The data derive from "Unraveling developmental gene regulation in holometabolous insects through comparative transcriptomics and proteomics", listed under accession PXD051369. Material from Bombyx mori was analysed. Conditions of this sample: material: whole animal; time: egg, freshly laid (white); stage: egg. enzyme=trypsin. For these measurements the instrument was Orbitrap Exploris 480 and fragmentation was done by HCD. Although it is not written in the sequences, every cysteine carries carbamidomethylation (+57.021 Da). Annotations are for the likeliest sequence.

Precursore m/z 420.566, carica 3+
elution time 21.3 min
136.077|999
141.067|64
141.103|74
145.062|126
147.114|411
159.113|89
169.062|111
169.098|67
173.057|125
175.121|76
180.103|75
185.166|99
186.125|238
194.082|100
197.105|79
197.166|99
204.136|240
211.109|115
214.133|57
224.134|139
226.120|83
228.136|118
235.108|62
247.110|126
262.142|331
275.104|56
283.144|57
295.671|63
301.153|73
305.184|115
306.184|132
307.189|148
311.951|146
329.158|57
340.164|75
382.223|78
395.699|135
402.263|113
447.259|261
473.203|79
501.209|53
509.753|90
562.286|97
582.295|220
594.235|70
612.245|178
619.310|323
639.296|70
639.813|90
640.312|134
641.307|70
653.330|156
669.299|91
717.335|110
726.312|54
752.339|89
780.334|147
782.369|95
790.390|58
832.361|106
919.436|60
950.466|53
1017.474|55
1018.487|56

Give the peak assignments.
136.077 imm. Y, 147.114 y1, 186.125 y2-18, 204.136 y2, 295.671 b5-17^2, 305.184 y3, 395.699 y7^2, 501.209 internal EHAY, 509.753 y9^2, 582.295 y5, 653.330 y6, 790.390 y7, 919.436 y8

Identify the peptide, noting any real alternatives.
KIVEHAYNTGK
Estimated confidence: 99%

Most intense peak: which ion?
The peak at m/z 136.077 is assigned to imm. Y, which represents the immonium ion of tyrosine.

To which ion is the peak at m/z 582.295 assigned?
m/z 582.295 is labelled y5, which refers to the last 5 residues (YNTGK), charge 1+.

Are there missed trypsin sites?
The peptide has 1, after K1.

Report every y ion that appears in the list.
y1, y2, y3, y5, y6, y7, y8 and y9.